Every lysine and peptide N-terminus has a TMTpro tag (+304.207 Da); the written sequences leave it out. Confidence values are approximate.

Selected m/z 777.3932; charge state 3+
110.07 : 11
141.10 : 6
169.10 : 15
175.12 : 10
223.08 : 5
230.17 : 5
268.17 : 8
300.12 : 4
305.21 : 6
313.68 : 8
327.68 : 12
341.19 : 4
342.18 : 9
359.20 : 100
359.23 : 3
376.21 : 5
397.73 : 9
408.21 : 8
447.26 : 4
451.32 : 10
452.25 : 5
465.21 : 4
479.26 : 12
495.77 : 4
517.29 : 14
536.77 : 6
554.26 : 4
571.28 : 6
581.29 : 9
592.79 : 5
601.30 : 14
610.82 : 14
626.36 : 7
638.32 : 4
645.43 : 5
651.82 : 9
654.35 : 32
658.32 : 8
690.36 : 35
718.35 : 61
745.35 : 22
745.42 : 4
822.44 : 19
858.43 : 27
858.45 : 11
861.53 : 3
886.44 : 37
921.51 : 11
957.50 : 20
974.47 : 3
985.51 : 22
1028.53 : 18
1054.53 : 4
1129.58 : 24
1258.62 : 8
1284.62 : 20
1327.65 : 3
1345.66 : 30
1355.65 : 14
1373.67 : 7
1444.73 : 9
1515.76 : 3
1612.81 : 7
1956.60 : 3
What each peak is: {"359.20": "y3", "718.35": "b3", "886.44": "b5", "690.36": "a3", "654.35": "b3-CH4SO", "1345.66": "y13", "858.43": "y8", "1129.58": "y11", "745.35": "y7", "985.51": "b6", "1284.62": "b9-H2O", "957.50": "y9", "822.44": "b5-CH4SO", "1028.53": "y10", "169.10": "int PA", "601.30": "b8 2+", "517.29": "b2-CH4SO", "1355.65": "b10-H2O", "858.45": "a5", "921.51": "b6-CH4SO", "110.07": "H immonium", "175.12": "y1", "342.18": "y3-NH3", "1444.73": "y14", "651.82": "b9 2+", "581.29": "b2", "408.21": "b4 2+", "1258.62": "y12", "658.32": "y6", "268.17": "int PAV", "1612.81": "y16", "1373.67": "b10", "571.28": "y5", "141.10": "int PA-CO", "305.21": "whole tag", "536.77": "b7 2+", "452.25": "b1", "341.19": "y3-H2O", "554.26": "y5-NH3", "300.12": "int SPD", "1054.53": "b7-H2O", "1515.76": "y15", "1327.65": "y13-H2O"}
Proposed peptide: M[Oxidation]EHPAVSETAVISSPDPSR
Reliability: confident, 99%
Calculated mass: 2329.1545 Da
Mass error: +1.4 ppm
Share of listed intensity explained: 84%
Organism: Mus musculus
Observed mass: 2329.158 Da
Specificity: one end was not made by the enzyme
Order taken from the database: P15-D16, P17-S18

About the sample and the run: organism=Mus musculus. Sample details: strain: C57BL/6J; genotype: wild type; mixed in run: ages 6, 15, 24 and 30 months. The protease used was trypsin. Source instrument: Orbitrap Fusion Lumos.